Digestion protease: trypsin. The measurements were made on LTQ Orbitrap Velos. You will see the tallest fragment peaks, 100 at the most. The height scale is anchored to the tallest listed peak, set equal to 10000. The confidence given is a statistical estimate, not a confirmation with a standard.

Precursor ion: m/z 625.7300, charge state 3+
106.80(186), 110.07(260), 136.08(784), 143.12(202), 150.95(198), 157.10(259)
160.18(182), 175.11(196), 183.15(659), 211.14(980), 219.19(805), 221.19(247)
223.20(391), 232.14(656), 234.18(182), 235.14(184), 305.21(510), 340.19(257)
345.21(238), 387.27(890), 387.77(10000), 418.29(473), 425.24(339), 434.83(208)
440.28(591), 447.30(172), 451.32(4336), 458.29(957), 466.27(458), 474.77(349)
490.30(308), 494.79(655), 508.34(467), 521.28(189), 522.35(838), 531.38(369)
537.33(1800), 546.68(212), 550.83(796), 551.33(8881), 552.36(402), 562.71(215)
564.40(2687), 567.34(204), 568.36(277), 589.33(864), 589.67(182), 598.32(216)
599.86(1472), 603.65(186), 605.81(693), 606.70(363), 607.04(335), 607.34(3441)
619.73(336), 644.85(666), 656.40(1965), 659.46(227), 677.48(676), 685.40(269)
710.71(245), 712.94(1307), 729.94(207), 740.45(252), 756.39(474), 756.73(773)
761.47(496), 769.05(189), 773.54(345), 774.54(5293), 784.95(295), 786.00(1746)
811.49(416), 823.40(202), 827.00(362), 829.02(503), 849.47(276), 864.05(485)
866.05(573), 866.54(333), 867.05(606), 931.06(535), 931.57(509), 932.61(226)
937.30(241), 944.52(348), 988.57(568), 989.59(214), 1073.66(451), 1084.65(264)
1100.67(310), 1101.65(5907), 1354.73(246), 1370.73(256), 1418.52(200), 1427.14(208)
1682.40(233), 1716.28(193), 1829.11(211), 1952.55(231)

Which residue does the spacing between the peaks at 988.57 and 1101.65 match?
The two peaks differ by 113.08; this matches leucine or isoleucine (L/I), residue mass 113.08.

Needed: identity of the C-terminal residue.
Residue: lysine (K).

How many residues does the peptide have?
The peptide is 11 residues long.

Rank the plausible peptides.
(+304.21)-IRDLEGIPLLK(+304.21)
Est. probability: 0.99

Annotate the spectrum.
183.15  int(IP-CO)
211.14  int(IP)
305.21  intact tag
345.21  b3++
387.77  y4++
418.29  b1
451.32  y1
466.27  b5++
494.79  b6++
551.33  b7++
564.40  y2
599.86  b8++
619.73  precursor-H2O+++
656.40  b9++
677.48  y3
712.94  b10++
774.54  y4
988.57  b6
1073.66  a7
1101.65  b7